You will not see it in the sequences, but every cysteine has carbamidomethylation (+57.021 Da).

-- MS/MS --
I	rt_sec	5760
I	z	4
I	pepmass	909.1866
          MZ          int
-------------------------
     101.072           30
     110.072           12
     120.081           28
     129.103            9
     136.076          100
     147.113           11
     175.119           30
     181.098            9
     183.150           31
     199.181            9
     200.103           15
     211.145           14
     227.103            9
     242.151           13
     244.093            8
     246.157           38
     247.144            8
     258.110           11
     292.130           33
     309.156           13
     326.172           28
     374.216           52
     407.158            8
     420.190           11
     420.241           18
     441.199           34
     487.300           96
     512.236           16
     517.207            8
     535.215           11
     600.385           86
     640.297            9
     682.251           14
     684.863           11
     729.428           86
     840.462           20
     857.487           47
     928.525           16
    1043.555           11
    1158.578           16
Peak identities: immonium Y (136.076); y(4) (487.300); y(5) (600.385); y(6) (729.428); y(3) (374.216); y(7) (857.487); y(2) (246.157); int PLDD (441.199); b(3) (292.130); int PL-CO (183.150); y(1) (175.119); a(2) (101.072); int PLD (326.172); immonium F (120.081); y(7)-NH3 (840.462); y(7)-H2O²⁺ (420.241); y(8) (928.525); int PLDDA (512.236); y(10) (1158.578); int QA (200.103); int PL (211.145); b(6) (682.251); int LQ (242.151); immonium H (110.072); b(4) (420.190); b(5) (535.215); y(9) (1043.555); y(12)²⁺ (684.863); int QE (258.110); int PE (227.103); int PLDDAQ (640.297); b(5)-H2O (517.207); int QD (244.093); int YQD (407.158)
Candidate peptides:
#1 AGYQDM[Oxidation]PEYENFK[GG]HLLQAPLDDAQEILQAR	99%
Chemical formula: C159H241N43O53S | Matched intensity: 94% | Cleavages seen: 15 of 29 | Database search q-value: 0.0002 | Source protein: Protein transport protein Sec23B (SEC23B, Q15437) | Organism: Homo sapiens

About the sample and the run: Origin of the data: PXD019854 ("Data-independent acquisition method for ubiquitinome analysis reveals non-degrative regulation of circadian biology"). The sample originates from Homo sapiens. Sample conditions: strain: U2OS; material: cells; treatment: MG132 (proteasome inhibitor); dose: 10 µM; time: 4 h; medium: DMEM with 10% fetal bovine serum; extract: diGly (K-ε-GG) antibody enrichment; fraction: pool P1. Cleavage enzyme: trypsin. Run on Q Exactive, fragmented with HCD.